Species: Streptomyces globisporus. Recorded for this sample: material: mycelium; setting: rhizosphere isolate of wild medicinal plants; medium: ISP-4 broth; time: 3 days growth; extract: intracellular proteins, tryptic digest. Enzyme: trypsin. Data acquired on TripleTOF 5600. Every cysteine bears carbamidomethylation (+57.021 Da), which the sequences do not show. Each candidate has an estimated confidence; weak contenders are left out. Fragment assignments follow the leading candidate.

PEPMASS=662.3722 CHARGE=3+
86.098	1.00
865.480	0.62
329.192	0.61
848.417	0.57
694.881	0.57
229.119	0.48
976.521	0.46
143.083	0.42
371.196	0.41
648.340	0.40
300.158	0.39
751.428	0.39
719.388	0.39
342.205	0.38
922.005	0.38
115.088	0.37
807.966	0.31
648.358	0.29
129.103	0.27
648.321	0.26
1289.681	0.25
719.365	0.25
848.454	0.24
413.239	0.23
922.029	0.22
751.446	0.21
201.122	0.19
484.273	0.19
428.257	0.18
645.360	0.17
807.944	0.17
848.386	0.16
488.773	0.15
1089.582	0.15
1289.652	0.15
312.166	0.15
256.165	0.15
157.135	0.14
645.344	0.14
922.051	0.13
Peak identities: 329.192 = y3, 428.257 = y4, 648.340 = y6, 719.388 = y7, 848.417 = y8, 976.521 = y9, 488.773 = y9^2, 1289.681 = y12, 645.344 = y12^2, 694.881 = y13^2, 751.428 = y14^2, 807.966 = y15^2, 865.480 = y16^2, 922.029 = y17^2, 143.083 = b2, 256.165 = b3, 371.196 = b4, 484.273 = b5, 312.166 = y3-NH3, 115.088 = a2, 201.122 = LD-CO internal, 229.119 = LD internal, 300.158 = ALD internal, 342.205 = LDL internal, 413.239 = ALDL internal, 86.098 = imm(L/I)
Plausible peptides: {"AALDLIVEAIKEAGYVPGR": "99%"}
Formula: C90H149N23O27; Intensity explained: 76%; Bond coverage: 12 of 18; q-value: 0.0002; Protein: Enolase (eno, A0A423V6L4); Species: Streptomyces globisporus; Stretches of unproven order: E8-I10, G14-Y15, P17-R19